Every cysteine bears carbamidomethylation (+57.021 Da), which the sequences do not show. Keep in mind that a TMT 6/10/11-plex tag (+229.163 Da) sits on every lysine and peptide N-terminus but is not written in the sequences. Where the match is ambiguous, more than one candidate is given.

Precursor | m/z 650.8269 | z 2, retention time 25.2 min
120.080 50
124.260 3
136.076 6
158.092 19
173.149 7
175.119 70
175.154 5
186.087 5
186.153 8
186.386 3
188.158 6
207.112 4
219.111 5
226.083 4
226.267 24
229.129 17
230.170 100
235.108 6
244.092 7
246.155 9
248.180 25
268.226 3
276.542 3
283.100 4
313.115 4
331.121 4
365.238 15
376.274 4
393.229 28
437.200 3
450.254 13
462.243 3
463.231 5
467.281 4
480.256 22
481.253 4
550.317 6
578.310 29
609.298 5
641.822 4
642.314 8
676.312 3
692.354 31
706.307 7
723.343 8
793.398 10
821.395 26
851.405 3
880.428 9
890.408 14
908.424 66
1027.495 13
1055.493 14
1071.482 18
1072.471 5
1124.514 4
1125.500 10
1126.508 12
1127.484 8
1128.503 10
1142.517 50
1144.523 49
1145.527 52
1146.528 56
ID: YGQNESFAR [very high, 99%]
Formula: C54[13C]4H86N15[15N]O18; Precursor mass error: -1.4 ppm; Cleavages seen: 8 of 8; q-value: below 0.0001; Taxon: Homo sapiens; Neutral mass: 1299.639 Da
Annotation: y1 +R (175.119) | y2 +A (246.155) | y4 +SF (480.256) | y5 +E (609.298) | y6 +N (723.343) | y7 +Q (851.405) | b1 +Y (393.229) | b2 +G (450.254) | b3 +Q (578.310) | b4 +N (692.354) | b5 +E (821.395) | b6 +S (908.424) | b7 +F (1055.493) | y1-NH3 (158.092) | y2-NH3 (229.129) | y4-H2O (462.243) | y4-NH3 (463.231) | y6-NH3 (706.307) | b6-H2O (890.408) | a1 (365.238) | a3 (550.317) | a5 (793.398) | a6 (880.428) | a7 (1027.495) | p-H2O++ (641.822) | p-NH3++ (642.314) | internal-GQ (186.087) | internal-SF-CO (207.112) | internal-FA (219.111) | internal-NE-H2O (226.083) | internal-SF (235.108) | internal-NE (244.092) | internal-NES-H2O (313.115) | internal-NES (331.121) | Imm-F (120.080) | Imm-Y (136.076) | whole tag (230.170)

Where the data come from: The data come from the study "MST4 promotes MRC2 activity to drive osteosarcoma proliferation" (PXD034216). The biological source of the sample is Homo sapiens. The sample: strain: SaOS-2; material: osteosarcoma cells; tmt mix: MST4 overexpression and empty vector control, three replicates each. Proteins were digested with trypsin. Mass spectrometer: Orbitrap Fusion. Fragmentation method: HCD.